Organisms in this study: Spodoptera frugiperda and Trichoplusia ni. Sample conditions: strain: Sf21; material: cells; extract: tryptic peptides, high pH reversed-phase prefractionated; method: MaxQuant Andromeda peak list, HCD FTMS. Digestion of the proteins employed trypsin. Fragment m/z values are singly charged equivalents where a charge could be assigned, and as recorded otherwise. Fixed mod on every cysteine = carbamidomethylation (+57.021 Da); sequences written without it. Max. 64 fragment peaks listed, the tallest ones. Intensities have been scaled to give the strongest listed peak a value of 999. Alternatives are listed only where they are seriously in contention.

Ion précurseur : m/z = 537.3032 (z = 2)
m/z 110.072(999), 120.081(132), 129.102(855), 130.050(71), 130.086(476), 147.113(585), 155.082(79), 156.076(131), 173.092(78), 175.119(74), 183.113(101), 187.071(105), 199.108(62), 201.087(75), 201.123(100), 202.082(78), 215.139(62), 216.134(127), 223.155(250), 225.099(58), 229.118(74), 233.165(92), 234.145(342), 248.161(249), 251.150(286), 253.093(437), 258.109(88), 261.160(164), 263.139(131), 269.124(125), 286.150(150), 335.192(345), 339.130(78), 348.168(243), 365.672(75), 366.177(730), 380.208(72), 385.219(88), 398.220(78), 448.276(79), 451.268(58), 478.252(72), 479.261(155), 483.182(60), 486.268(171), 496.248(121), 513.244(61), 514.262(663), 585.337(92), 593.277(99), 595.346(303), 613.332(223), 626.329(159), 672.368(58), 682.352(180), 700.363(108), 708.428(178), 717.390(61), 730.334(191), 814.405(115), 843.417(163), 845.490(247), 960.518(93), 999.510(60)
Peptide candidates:
#1 LDHIFITSK, 0.99
Mods: none; Theoretical neutral mass: 1072.5917 Da; Error: +0.1 ppm; Matched intensity: 64%; Bond coverage: 8 of 8; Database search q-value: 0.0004; Observed mass: 1072.592 Da; Residues whose order the peaks leave open: none
Annotated peaks: 147.113 is y1+ | 234.145 is y2+ | 335.192 is y3+ | 448.276 is y4+ | 595.346 is y5+ | 708.428 is y6+ | 845.490 is y7+ | 960.518 is y8+ | 229.118 is b2+ | 366.177 is b3+ | 479.261 is b4+ | 626.329 is b5+ | 129.102 is y1-H2O+ | 130.086 is y1-NH3+ | 216.134 is y2-H2O+ | 348.168 is b3-H2O+ | 201.123 is a2+ | 451.268 is a4+ | 215.139 is internal IT | 223.155 is internal HI-CO | 225.099 is internal DH-CO | 233.165 is internal IF-CO | 251.150 is internal HI | 253.093 is internal DH | 261.160 is internal IF | 398.220 is internal HIF | 513.244 is internal DHIF | 110.072 is H immonium | 120.081 is F immonium